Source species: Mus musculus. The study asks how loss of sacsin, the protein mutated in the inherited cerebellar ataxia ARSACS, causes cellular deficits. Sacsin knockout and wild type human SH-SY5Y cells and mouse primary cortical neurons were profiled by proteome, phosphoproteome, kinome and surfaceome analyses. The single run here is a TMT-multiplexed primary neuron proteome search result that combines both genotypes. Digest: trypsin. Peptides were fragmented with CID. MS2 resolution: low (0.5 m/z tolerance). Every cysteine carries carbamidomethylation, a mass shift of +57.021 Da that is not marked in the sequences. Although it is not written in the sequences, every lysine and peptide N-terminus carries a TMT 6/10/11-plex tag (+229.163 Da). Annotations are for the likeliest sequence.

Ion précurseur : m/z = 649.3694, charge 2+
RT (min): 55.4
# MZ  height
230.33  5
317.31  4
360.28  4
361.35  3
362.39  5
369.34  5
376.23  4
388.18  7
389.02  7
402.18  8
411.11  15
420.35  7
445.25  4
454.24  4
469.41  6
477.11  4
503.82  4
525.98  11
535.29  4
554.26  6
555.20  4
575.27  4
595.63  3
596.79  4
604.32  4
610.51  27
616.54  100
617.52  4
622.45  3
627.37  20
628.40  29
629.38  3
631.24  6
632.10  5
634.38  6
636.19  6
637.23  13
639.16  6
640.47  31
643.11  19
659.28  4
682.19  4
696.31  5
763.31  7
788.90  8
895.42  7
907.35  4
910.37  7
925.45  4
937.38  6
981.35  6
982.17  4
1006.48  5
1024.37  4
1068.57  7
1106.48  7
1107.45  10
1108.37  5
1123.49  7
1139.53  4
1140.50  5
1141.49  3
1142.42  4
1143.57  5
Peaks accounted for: y7 (763.31) | y8 (910.37) | y9 (981.35) | b2 (388.18) | b3 (535.29) | b4 (636.19) | b7 (925.45) | b8 (1024.37) | b9 (1123.49) | b7-H2O (907.35) | b8-H2O (1006.48) | prec-H2O++ (640.47) | y9 M+1 (982.17)
Rank 1: SAFTTSTVVR [90%]
Modifications: only the fixed ones
Molecular formula: C54[13C]4H97N14[15N]O18
Monoisotopic mass: 1296.7241 Da
Explained intensity: 17%
Cleavages seen: 7 of 9
From protein: Metabotropic glutamate receptor 5 (Grm5, Q3UVX5)
Residues: 834-843